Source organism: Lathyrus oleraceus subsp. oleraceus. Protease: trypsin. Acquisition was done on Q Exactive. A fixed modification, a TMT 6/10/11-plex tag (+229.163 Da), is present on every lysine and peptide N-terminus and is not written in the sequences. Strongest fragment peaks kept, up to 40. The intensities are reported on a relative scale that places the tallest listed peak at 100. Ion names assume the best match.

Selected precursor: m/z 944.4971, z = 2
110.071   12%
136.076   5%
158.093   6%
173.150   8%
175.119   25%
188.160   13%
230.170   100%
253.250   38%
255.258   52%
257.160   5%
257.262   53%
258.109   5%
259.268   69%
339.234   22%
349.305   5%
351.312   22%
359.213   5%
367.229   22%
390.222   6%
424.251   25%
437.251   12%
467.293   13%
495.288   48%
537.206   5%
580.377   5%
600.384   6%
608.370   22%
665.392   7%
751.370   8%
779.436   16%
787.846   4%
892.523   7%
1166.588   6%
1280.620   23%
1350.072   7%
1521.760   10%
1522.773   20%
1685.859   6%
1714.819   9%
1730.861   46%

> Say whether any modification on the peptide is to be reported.
Modifications to report: none.

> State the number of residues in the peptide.
Length: 17 residues.

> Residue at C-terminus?
It is arginine (R).

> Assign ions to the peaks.
Imm-H 110.071, Imm-Y 136.076, y1-17 158.093, y1 175.119, whole tag 230.170, y2-17 257.160, a1 339.234, b1 367.229, b2 424.251, y3 437.251, a3 467.293, b3 495.288, a4 580.377, b4 608.370, b5 665.392, y6 751.370, b7 779.436, b8 892.523, y11 1166.588, y13 1280.620, y16 1521.760

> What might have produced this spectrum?
HGAIGGGIGSTGQEYVR
Confidence in the match: 0.99

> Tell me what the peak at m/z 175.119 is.
Peak m/z 175.119 -> y1: the last residue (R), charge 1+.

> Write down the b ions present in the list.
b1, b2, b3, b4, b5, b7 and b8.

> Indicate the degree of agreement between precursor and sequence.
By calculation the m/z is 944.4974, which means an error of -0.3 ppm.